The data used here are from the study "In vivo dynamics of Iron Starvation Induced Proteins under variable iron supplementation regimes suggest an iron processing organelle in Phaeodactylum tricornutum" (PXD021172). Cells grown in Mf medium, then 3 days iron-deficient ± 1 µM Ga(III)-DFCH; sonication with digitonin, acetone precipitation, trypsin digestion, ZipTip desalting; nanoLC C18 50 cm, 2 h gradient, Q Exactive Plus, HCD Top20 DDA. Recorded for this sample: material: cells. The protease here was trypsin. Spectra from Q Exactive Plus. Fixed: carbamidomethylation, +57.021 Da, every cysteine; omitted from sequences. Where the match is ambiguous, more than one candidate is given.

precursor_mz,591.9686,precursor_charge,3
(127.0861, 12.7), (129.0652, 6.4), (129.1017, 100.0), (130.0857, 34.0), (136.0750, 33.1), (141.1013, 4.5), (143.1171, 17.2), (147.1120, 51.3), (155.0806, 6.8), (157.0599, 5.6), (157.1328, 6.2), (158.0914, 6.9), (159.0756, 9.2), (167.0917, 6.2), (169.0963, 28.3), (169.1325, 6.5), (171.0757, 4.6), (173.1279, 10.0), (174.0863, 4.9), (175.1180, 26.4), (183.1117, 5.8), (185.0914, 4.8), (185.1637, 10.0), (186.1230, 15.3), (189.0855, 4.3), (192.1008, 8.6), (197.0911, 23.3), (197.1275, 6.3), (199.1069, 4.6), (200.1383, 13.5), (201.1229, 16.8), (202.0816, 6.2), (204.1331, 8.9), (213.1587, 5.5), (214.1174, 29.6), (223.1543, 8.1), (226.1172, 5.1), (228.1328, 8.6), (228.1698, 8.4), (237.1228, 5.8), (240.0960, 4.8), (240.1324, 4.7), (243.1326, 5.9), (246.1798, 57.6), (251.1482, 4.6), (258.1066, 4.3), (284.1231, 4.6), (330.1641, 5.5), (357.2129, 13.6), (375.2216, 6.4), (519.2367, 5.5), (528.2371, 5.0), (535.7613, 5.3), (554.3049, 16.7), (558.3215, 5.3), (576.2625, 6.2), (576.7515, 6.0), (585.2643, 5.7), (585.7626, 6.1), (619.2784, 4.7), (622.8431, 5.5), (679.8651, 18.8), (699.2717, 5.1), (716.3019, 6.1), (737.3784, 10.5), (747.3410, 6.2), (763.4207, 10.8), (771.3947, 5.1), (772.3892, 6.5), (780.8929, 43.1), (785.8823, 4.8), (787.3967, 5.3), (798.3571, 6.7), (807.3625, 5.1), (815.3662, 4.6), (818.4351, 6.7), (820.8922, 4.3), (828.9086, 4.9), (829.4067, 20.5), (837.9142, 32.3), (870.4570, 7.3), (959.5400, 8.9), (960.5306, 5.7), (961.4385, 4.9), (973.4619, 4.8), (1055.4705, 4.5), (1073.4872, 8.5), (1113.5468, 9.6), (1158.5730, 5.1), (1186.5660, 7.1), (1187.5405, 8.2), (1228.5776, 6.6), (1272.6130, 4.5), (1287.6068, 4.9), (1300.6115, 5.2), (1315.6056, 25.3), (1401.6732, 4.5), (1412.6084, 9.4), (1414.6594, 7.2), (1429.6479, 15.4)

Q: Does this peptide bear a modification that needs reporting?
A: No modification to report.

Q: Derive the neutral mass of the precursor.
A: The expression (m/z − 1.00728) × 3 evaluates to 1772.884 Da.

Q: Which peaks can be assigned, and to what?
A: {"y1-H2O": 129.1017, "y1-NH3": 130.0857, "y1": 147.1120, "a2": 186.1230, "b2-NH3": 197.0911, "b2": 214.1174, "y2-H2O": 228.1698, "y2": 246.1798, "b3-NH3": 284.1231, "int SLE": 330.1641, "y3-H2O": 357.2129, "y3": 375.2216, "y10++": 558.3215, "y11++": 622.8431, "y12++": 679.8651, "y13++": 737.3784, "y7": 763.4207, "y14++": 780.8929, "b7": 815.3662, "y15-H2O++": 828.9086, "y15-NH3++": 829.4067, "y15++": 837.9142, "y9": 959.5400}

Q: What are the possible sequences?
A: VNSDNERPVSTSLEVK (almost certain, 99%)

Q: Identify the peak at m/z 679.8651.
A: That peak, m/z 679.8651, is y12++: the last 12 residues (NERPVSTSLEVK), charge 2+.